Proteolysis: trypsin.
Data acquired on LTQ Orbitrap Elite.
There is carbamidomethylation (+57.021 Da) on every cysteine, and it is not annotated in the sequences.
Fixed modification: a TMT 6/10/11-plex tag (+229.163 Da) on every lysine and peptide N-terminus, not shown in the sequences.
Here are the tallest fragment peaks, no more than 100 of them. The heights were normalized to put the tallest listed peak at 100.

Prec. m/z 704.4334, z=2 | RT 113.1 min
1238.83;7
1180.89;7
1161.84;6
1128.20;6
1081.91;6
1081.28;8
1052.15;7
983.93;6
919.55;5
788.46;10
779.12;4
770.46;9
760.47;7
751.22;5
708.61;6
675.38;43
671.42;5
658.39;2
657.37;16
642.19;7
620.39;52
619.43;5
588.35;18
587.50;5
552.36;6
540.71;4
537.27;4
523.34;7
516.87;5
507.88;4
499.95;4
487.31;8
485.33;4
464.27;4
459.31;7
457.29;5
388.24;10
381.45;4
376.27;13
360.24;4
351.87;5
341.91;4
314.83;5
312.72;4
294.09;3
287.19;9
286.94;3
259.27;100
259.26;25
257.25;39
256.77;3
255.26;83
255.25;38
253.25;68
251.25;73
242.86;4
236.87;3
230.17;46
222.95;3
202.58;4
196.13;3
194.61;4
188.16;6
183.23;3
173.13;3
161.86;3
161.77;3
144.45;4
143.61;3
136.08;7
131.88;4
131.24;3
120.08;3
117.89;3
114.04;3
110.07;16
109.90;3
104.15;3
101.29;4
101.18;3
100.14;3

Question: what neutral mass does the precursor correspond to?
1406.852 Da, calculated as (m/z − 1.00728) × 2.

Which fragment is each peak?
620.39: y3, 230.17: intact tag, 675.38: b5, 588.35: b4, 657.37: b5-H2O, 376.27: y1, 388.24: b2, 788.46: b6, 770.46: b6-H2O, 287.19: b1, 487.31: b3, 760.47: a6, 523.34: y2, 459.31: a3, 360.24: a2, 120.08: Imm-F

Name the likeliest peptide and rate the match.
GTVTSIPFK (confidence 99%)